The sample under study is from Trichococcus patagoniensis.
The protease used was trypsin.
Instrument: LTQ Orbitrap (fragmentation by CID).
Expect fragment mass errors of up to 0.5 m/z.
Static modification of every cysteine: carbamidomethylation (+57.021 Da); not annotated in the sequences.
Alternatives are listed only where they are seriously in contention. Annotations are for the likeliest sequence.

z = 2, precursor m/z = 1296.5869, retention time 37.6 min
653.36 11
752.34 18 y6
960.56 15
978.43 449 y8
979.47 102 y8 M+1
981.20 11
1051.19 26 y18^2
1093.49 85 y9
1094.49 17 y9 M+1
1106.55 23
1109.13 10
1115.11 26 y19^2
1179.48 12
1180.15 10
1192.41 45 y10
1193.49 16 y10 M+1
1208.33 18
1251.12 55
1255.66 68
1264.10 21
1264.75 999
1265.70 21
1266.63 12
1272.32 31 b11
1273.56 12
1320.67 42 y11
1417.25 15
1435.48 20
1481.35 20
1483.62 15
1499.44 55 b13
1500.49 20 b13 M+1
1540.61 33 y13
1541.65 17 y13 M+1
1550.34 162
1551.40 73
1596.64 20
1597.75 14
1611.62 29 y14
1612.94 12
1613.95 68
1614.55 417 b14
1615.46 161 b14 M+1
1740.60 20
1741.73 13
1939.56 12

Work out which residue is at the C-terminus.
It is arginine (R).

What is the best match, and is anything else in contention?
M(+15.99)SEQACEEAGYKVDPEVSMIFR (99%)

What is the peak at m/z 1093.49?
The ion observed at m/z 1093.49 is y9. It represents the last 9 residues (DPEVSMIFR), charge 1+.

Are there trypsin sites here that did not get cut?
The count is 1, after K12.

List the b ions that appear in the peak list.
b11, b13 and b14.